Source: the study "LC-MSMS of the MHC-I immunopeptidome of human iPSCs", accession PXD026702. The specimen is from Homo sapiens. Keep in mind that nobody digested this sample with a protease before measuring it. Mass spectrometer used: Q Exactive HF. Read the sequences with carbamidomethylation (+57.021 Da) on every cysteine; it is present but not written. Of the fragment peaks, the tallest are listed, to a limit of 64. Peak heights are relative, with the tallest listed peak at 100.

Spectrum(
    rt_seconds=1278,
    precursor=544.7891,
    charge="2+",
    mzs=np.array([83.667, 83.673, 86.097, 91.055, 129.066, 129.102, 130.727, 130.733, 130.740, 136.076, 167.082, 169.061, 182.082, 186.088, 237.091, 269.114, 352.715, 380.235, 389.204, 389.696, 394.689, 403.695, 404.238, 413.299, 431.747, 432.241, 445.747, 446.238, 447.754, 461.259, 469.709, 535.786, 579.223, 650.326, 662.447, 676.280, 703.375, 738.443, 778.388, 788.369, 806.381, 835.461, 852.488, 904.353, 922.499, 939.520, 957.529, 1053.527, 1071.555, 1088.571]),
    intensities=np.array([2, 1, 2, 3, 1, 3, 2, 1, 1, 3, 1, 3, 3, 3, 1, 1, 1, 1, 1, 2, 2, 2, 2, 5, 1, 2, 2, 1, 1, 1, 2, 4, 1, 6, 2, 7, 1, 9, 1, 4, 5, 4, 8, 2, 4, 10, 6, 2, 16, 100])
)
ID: RKKPPMNSM - 0.99
PTMs: none | Elemental formula: C45H81N15O12S2 | Theoretical neutral mass: 1087.5631 Da | Mass error: +0.5 ppm | Explained intensity: 62% | Bond coverage: 5 of 8 | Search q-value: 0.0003 | Protein: RNA-binding protein EWS (EWSR1, Q01844) | Precursor neutral mass: 1087.564 Da | Order taken from the database: R1-K3, P5-M6
Ions assigned: y2 (237.091), b3 (413.299), b8-H2O²⁺ (461.259), p-H2O²⁺ (535.786), y5 (579.223), y6 (676.280), b6 (738.443), b7-NH3 (835.461), b7 (852.488), b8-NH3 (922.499), b8 (939.520), p (1088.571)